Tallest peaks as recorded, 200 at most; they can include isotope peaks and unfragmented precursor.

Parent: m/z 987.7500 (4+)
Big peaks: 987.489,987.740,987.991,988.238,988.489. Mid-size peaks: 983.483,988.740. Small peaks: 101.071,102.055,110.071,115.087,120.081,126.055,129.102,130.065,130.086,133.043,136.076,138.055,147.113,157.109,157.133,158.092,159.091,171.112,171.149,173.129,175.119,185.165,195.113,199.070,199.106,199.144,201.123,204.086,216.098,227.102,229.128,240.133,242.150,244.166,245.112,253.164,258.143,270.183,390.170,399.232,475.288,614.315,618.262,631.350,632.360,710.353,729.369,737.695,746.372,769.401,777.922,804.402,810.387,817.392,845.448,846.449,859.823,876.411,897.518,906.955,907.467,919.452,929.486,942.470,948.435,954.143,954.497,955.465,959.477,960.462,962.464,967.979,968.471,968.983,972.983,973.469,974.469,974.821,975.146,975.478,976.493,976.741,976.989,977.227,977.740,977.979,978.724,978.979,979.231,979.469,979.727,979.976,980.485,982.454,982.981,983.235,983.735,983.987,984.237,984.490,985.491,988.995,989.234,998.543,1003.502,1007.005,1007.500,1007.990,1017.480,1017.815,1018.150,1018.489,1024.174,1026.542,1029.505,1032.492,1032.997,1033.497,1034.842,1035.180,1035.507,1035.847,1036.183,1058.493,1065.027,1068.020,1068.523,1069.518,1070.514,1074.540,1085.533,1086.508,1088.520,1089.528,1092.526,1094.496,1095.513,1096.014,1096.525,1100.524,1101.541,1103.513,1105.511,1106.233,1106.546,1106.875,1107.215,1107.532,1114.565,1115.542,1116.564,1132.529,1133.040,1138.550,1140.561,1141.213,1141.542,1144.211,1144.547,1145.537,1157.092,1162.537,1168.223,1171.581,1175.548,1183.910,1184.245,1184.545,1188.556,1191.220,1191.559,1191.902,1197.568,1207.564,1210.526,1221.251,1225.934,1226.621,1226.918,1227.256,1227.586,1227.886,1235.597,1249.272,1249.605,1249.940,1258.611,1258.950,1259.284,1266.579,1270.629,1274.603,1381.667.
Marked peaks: [(101.071, "immonium Q"), (102.055, "immonium E"), (120.081, "immonium F"), (157.109, "y(1)-H2O"), (158.092, "y(1)-NH3"), (175.119, "y(1)"), (229.128, "y(2)-NH3"), (253.164, "b(2)-NH3"), (399.232, "b(3)"), (614.315, "y(6)-NH3"), (631.350, "y(6)"), (746.372, "y(7)"), (769.401, "b(12)-NH3++"), (777.922, "b(12)++"), (845.448, "y(8)"), (846.449, "y(8) isotope"), (897.518, "b(7)"), (906.955, "b(14)++"), (942.470, "b(15)++"), (959.477, "y(17)-NH3++"), (960.462, "y(9)"), (967.979, "y(17)++"), (974.469, "y(25)+++"), (982.981, "p-H2O++++"), (983.235, "p-NH3++++"), (983.483, "p-NH3++++ isotope"), (983.735, "p-NH3++++ 2nd isotope"), (983.987, "p-NH3++++ 3rd isotope"), (987.489, "p++++"), (987.740, "p++++ isotope"), (987.991, "p++++ 2nd isotope"), (988.238, "p++++ 3rd isotope"), (1007.005, "b(16)++"), (1007.500, "b(16)++ isotope"), (1017.480, "y(26)+++"), (1017.815, "y(26)+++ isotope"), (1018.150, "y(26)+++ 2nd isotope"), (1018.489, "y(26)+++ 3rd isotope"), (1026.542, "b(8)"), (1032.492, "y(18)++"), (1032.997, "y(18)++ isotope"), (1033.497, "y(18)++ 2nd isotope"), (1034.842, "b(25)+++"), (1035.180, "b(25)+++ isotope"), (1035.507, "b(25)+++ 2nd isotope"), (1035.847, "b(25)+++ 3rd isotope"), (1068.020, "y(19)++"), (1068.523, "y(19)++ isotope"), (1070.514, "y(10)-H2O"), (1088.520, "y(10)"), (1089.528, "y(10) isotope"), (1106.233, "b(27)+++"), (1114.565, "b(18)++"), (1132.529, "y(20)++"), (1133.040, "y(20)++ isotope"), (1140.561, "b(9)-NH3"), (1144.211, "b(28)+++"), (1144.547, "b(28)+++ isotope"), (1188.556, "y(21)-NH3++"), (1226.621, "y(31)+++"), (1266.579, "y(22)-NH3++")]
Possible sequences:
#1 LREKLQEEMLQREEAENTLQSFRQDVDNASLAR at M+1 | 90%
Modifications: none | Monoisotopic mass: 3945.9603 Da | Source protein: Vimentin (VIM, P08670) | Protein positions: 185-217 | Neutral mass: 3946.971 Da (M+1 peak)

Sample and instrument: Organism of origin: Homo sapiens. The sample: material: peripheral blood mononuclear cells; treatment: inflammatory stimulation plus dexamethasone; extract: nuclear proteins; method: Q Exactive LC-MS/MS. Digestion protease: trypsin. Fragmentation method: HCD.